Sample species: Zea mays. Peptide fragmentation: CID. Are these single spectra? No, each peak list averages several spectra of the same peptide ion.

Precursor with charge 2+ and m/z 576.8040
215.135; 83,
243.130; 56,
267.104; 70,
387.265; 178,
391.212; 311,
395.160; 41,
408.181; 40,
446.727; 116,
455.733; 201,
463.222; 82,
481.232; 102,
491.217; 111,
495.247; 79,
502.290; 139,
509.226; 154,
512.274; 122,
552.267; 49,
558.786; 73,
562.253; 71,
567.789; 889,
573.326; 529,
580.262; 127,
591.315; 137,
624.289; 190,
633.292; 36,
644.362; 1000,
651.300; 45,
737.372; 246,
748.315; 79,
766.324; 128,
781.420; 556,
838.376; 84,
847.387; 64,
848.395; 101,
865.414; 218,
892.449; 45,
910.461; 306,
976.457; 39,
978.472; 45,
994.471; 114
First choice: ELEHAADVIR (firm, 99%)
Theoretical neutral mass: 1151.5935 Da; Matched intensity: 80%; Bond coverage: 8 of 9
Annotated peaks: {"215.135": "a2", "243.130": "b2", "267.104": "EH internal", "387.265": "y3", "391.212": "y7++", "395.160": "HAAD internal", "446.727": "y8-H2O++", "455.733": "y8++", "481.232": "a4", "491.217": "b4-H2O", "502.290": "y4", "509.226": "b4", "512.274": "y9++", "552.267": "a5", "562.253": "b5-H2O", "567.789": "precursor-H2O++", "573.326": "y5", "580.262": "b5", "633.292": "b6-H2O", "644.362": "y6", "651.300": "b6", "748.315": "b7-H2O", "766.324": "b7", "781.420": "y7", "847.387": "b8-H2O", "892.449": "y8-H2O", "910.461": "y8", "978.472": "b9"}